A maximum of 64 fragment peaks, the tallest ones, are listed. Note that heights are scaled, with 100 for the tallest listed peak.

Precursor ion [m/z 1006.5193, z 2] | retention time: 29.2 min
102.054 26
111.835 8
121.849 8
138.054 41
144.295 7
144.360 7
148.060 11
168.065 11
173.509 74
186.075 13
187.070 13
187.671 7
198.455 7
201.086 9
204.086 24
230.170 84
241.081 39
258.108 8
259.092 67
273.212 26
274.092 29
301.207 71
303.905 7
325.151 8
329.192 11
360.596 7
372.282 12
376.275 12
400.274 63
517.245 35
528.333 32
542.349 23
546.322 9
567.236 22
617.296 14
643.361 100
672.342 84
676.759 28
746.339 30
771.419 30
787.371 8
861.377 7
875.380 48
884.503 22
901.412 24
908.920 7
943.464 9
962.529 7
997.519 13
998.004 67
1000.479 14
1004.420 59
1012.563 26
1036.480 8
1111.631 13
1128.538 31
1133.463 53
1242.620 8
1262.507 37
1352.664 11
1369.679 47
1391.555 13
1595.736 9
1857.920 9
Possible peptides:
1. (tmt)-AVQDQLQVNDNTQGPR, 99%
Mass error: -2.2 ppm | Explained intensity: 48% | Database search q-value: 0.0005 | Protein: Nesprin-3 (SYNE3, Q6ZMZ3) | Residues: 22-37 | Observed mass: 2011.024 Da
Annotation: y3 at 329.192, y6 at 672.342, y7 at 787.371, y8 at 901.412, y9 at 1000.479, y10 at 1128.538, y12 at 1369.679, b1 at 301.207, b2 at 400.274, b3 at 528.333, b4 at 643.361, b5 at 771.419, b6 at 884.503, b7 at 1012.563, b8 at 1111.631, y12-NH3 at 1352.664, y14-NH3 at 1595.736, a1 at 273.212, a2 at 372.282, precursor-H2O(2+) at 997.519, precursor-NH3(2+) at 998.004, cleaved tag at 230.170

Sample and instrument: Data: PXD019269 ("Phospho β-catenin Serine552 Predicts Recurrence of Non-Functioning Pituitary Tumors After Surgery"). In terms of species, the sample is from Homo sapiens. Conditions of this sample: material: pituitary tumour tissue; clinical group: non-functioning pituitary tumour; extract: TiO2 phosphopeptide enrichment; tmt channels: non-invasive/non-recurrent (126), invasive (127, 129), recurrent (130); fraction: bRPLC fraction 12. Digested with trypsin. MS instrument: LTQ Orbitrap | fragmentation: HCD.